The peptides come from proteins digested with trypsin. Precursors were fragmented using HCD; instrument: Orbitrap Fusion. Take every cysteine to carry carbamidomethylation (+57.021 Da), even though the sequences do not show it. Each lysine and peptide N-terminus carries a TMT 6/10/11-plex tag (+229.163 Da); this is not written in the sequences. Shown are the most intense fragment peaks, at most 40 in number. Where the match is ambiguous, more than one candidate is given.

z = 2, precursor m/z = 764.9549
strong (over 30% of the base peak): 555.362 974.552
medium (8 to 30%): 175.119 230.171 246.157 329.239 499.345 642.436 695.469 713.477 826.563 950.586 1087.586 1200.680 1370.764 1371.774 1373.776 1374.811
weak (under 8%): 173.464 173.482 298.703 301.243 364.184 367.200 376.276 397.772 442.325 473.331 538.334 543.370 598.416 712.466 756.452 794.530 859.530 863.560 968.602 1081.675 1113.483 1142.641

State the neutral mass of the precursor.
M = (m/z − 1.00728) × 2 = 1527.895 Da.

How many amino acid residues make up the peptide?
12 amino acid residues.

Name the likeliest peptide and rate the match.
VLGVNFDPALVR - 0.99

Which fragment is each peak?
175.119  y1
230.171  tag ion
301.243  a1
329.239  b1
442.325  b2
499.345  b3
538.334  y5-NH3
555.362  y5
598.416  b4
712.466  b5
756.452  precursor-NH3++
859.530  b6
974.552  b7
1087.586  y10
1142.641  b9
1200.680  y11

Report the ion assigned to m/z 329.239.
The ion observed at m/z 329.239 is b1. It represents the first residue (V), charge 1+.

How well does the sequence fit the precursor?
Error -1.5 ppm vs. calculated m/z 764.9561.

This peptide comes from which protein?
Dynein beta chain, flagellar outer arm (ODA4, Q39565), residues 671 to 682; number of other genes with the same peptide: 1.